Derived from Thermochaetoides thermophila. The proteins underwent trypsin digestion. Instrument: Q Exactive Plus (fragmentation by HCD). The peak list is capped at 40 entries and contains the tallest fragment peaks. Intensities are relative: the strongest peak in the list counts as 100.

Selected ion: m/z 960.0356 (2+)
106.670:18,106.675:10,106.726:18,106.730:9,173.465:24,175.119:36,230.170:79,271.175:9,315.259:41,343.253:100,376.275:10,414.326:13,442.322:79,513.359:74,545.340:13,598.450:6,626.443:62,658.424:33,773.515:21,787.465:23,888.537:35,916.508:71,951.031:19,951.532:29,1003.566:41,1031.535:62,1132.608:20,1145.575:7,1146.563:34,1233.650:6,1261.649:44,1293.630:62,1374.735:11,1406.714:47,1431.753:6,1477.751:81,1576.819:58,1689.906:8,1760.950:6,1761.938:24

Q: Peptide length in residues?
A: Residues: 15.

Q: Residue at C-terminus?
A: R, that is, arginine.

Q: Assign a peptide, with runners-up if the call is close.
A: (+229.16)-LVALFDDEEIGSLLR
P(correct): 99%
Competing matches: none found

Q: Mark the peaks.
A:
y1	175.119
intact tag	230.170
y2-17	271.175
a1	315.259
b1	343.253
a2	414.326
b2	442.322
b3	513.359
y5	545.340
a4	598.450
b4	626.443
y6	658.424
b5	773.515
y7	787.465
b6	888.537
y8	916.508
p-18^2+	951.031
p-17^2+	951.532
b7	1003.566
y9	1031.535
b8	1132.608
y10	1146.563
a9	1233.650
b9	1261.649
y11	1293.630
b10	1374.735
y12	1406.714
b11	1431.753
y13	1477.751
y14	1576.819

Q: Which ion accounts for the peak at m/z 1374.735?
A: The peak at m/z 1374.735 belongs to b10, i.e. the first 10 residues (LVALFDDEEI), charge 1+.

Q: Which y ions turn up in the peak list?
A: y1, y5, y6, y7, y8, y9, y10, y11, y12, y13 and y14.

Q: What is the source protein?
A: Aminopeptidase-like protein (CTHT_0065300, G0SG74, Chaetomium thermophilum), residues 332 to 346.